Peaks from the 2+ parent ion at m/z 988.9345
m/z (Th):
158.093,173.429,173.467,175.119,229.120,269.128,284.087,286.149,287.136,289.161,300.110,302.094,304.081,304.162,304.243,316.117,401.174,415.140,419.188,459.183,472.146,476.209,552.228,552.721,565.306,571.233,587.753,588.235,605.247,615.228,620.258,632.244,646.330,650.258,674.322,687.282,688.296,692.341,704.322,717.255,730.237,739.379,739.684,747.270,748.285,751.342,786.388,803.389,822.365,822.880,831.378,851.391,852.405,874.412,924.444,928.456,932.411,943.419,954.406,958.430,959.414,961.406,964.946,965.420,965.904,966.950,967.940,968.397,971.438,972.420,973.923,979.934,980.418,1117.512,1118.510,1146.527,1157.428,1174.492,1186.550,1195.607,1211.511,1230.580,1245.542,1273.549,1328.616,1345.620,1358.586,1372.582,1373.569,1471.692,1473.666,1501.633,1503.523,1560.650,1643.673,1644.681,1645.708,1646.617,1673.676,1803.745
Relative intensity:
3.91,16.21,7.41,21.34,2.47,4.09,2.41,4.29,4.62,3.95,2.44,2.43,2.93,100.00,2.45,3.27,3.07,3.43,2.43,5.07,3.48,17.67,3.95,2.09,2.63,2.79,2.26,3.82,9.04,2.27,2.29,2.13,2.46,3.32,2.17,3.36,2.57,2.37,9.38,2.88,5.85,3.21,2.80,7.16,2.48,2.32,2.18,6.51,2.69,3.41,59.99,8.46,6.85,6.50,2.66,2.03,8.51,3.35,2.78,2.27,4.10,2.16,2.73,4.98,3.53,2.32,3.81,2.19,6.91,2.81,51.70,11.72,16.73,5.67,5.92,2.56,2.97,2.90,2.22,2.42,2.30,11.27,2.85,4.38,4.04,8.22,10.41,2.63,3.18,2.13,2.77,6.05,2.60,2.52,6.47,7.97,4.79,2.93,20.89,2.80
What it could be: {"(+26.02)-SSDC(+57.02)RDLENAVVEGDER": "90%"}
Precursor mass error: +0.2 ppm
Bond coverage: 13 of 16
Protein match: Acetate kinase (ackA, Q8RED7)
Residues: 281-297
Neutral mass: 1975.854 Da
Assigned peaks: 158.093 y(1)-NH3, 175.119 y(1), 229.120 internal-DL, 286.149 y(2)-H2O, 287.136 y(2)-NH3, 304.162 y(2), 316.117 b(3), 401.174 y(3)-H2O, 419.188 y(3), 459.183 y(4)-NH3, 476.209 y(4), 552.228 b(9)++, 587.753 b(10)++, 588.235 y(5)-NH3, 605.247 y(5), 615.228 b(5)-NH3, 632.244 b(5), 687.282 y(6)-NH3, 704.322 y(6), 730.237 b(6)-NH3, 747.270 b(6), 751.342 b(13)++, 803.389 y(7), 822.365 y(14)-H2O++, 822.880 y(14)-NH3++, 831.378 y(14)++, 874.412 y(8), 932.411 y(16)++, 971.438 y(9)-NH3, 979.934 prec-H2O++, 980.418 prec-NH3++, 1117.512 y(10), 1118.510 y(10) M+1, 1174.492 b(10), 1230.580 y(11), 1273.549 b(11), 1328.616 y(12)-NH3, 1345.620 y(12), 1473.666 a(13), 1501.633 b(13), 1645.708 a(15), 1673.676 b(15)

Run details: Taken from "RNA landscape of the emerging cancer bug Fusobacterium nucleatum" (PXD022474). Sample organism: Fusobacterium nucleatum subsp. nucleatum ATCC 23726. Conditions of this sample: strain: ATCC 23726. Enzymatic digestion was performed using trypsin. Precursors were fragmented using HCD; instrument: Orbitrap Fusion.